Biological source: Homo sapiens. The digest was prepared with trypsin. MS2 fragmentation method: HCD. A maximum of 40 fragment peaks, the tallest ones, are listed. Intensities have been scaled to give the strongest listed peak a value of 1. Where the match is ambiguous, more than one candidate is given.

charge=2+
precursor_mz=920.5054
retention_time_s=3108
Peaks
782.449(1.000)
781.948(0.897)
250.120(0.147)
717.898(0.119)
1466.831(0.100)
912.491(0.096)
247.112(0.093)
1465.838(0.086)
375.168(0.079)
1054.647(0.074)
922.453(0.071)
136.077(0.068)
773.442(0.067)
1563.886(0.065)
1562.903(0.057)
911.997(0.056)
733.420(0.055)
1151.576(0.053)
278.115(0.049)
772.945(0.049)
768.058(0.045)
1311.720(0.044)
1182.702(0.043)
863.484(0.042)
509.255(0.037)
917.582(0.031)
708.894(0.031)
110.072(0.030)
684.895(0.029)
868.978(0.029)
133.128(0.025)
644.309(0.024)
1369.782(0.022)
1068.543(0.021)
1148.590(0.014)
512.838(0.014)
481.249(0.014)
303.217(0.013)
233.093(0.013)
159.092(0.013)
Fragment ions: 110.072 is imm H, 136.077 is imm Y, 159.092 is imm W, 250.120 is a2, 278.115 is b2, 303.217 is y2, 375.168 is b3, 509.255 is internal PPWQ, 684.895 is y11^2, 733.420 is y12^2, 772.945 is y13-H2O^2, 773.442 is y13-NH3^2, 781.948 is y13^2, 782.449 is y13^2 isotope, 863.484 is y14^2, 911.997 is p-NH3^2, 912.491 is p-NH3^2 isotope, 917.582 is y8, 1054.647 is y9, 1182.702 is y10, 1465.838 is y12, 1466.831 is y12 isotope, 1562.903 is y13
Interpretation: NYPPWQHTTLSVLRK
Probability correct: 99%
Lower-ranked matches: nothing close
Modified residues: none; Formula: C85H130N24O22; Precursor mass error: +9.3 ppm; Matched intensity: 82%; Cleavages seen: 8 of 14; Protein: Leucine--tRNA ligase, cytoplasmic (LARS1, Q9P2J5); Precursor neutral mass: 1838.996 Da; Order not fixed by the main ion series: T8-L13, R14-K15